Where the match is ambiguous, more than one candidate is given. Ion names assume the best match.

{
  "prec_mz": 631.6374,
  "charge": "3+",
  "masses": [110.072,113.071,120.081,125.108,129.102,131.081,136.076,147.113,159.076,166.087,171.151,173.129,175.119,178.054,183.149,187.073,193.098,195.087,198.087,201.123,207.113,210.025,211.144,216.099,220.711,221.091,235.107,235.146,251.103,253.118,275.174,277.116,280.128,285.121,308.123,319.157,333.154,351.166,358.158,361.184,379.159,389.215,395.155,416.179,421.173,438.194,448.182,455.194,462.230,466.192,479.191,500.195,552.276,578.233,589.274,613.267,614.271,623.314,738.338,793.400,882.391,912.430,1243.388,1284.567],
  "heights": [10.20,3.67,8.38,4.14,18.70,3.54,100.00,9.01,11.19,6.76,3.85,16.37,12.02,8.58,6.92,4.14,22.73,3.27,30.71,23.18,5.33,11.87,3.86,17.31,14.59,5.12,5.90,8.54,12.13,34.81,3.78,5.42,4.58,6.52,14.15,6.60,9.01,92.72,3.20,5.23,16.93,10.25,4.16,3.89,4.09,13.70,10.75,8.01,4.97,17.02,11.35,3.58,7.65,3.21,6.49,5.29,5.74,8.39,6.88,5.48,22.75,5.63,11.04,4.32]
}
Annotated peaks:
imm(H) 110.072
y1-H2O 129.102
imm(Y) 136.076
y1 147.113
a2 173.129
b2 201.123
y2 275.174
y3 389.215
y4 552.276
y5 623.314
y6 738.338
y8 882.391
b9 912.430
y12 1284.567
Sequences that fit:
#1 LSITGHTDSVGSDAYNQK - very high
Modified residues: none | Chemical formula: C79H125N23O31 | Share of listed intensity explained: 32% | Cleavages seen: 10 of 17 | Neutral mass: 1891.890 Da | Order not fixed by the main ion series: L1-S2, I3-H6, T7-S9, G11-S12

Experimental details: Cleavage enzyme: trypsin. MS instrument: Orbitrap Fusion. Charge deconvolution was applied to those fragments whose charge was readable.